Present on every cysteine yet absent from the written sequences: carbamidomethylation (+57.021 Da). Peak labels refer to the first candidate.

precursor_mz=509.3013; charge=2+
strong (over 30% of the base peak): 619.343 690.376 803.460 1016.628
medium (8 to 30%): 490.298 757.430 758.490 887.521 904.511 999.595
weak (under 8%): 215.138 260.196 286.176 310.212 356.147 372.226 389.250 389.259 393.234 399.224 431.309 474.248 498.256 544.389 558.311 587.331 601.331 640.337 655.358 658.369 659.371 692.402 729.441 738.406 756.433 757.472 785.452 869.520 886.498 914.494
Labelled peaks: 389.250 y3; 490.298 y4; 619.343 y5; 690.376 y6; 803.460 y7; 904.511 y8; 215.138 b2; 372.226 y3-NH3; 601.331 y5-H2O; 785.452 y7-H2O; 886.498 y8-H2O; 310.212 b3-H2O; 286.176 TLA internal
Hits:
1) LTLAETTLR - 0.99
Mods: none
Monoisotopic mass: 1016.5866 Da
Precursor mass error: +1.4 ppm
Cleavages seen: 6 of 8
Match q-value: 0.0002
Protein match: Arginine--tRNA ligase (argS, B8H4W0)
Order not shown by the fragments: T7-R9

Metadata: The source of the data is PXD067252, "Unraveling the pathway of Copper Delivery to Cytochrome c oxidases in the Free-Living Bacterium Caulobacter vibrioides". The analysed material came from Caulobacter vibrioides NA1000. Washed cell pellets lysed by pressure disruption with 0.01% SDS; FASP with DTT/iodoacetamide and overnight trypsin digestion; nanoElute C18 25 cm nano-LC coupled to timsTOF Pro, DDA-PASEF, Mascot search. Sample details: strain: NA1000; material: whole cells. Enzymatic digestion was performed using trypsin. These spectra were measured on timsTOF Pro.